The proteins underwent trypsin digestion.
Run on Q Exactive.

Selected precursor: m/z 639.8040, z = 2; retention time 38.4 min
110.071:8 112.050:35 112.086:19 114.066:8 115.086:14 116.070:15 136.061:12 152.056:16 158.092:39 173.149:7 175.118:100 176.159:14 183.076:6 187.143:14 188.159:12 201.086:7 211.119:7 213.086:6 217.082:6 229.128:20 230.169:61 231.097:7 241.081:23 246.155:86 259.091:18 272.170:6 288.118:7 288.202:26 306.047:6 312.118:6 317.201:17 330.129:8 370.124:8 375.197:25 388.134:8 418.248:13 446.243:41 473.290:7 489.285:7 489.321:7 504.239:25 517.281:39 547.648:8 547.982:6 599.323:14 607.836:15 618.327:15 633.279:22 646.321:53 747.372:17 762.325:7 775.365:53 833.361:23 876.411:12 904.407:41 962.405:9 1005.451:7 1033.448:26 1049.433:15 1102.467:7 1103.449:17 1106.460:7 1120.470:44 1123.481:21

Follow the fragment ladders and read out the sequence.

A precursor at m/z 639.8040 with charge 2+ means a neutral mass of 1277.593 Da.

y-ion series, C-terminus onward, starting at 19.018 (water plus a proton):
y1 175.118: +156.100 = R
y2 246.155: +71.037 = A
y3 375.197: +129.042 = E
y4 504.239: +129.042 = E
y5 633.279: +129.040 = E
y6 762.325: +129.046 = E
y7 833.361: +71.036 = A
y8 962.405: +129.044 = E
Last y -> MH+ (whole peptide): 316.20 = S with the terminal +229.16

We read the b series from the N-terminus, starting from a proton (1.007):
b1 317.201: +316.194 = S with the terminal +229.16
b2 446.243: +129.042 = E
b3 517.281: +71.038 = A
b4 646.321: +129.040 = E
b5 775.365: +129.044 = E
b6 904.407: +129.042 = E
b7 1033.448: +129.041 = E
(MH+ - H2O) less the final b ion: 227.14 = a gap, perhaps A + R, or L/I + N, or Q + V

Answer: the peptide is [TMT6plex]-SEAEEEEAR, with calculated mass 1277.594 Da.

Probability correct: 99%
Peak identities: imm. R-NH3 112.086, y(1)-NH3 158.092, y(1) 175.118, EA-H2O internal 183.076, EA internal 201.086, y(2)-NH3 229.128, whole tag 230.169, EE-CO internal 231.097, EE-H2O internal 241.081, y(2) 246.155, EE internal 259.091, EAE-H2O internal 312.118, b(1) 317.201, EAE internal 330.129, EEE-H2O internal 370.124, y(3) 375.197, EEE internal 388.134, a(2) 418.248, b(2) 446.243, a(3) 489.285, y(4) 504.239, b(3) 517.281, a(4) 618.327, y(5) 633.279, b(4) 646.321, a(5) 747.372, y(6) 762.325, b(5) 775.365, y(7) 833.361, a(6) 876.411, b(6) 904.407, y(8) 962.405, a(7) 1005.451, b(7) 1033.448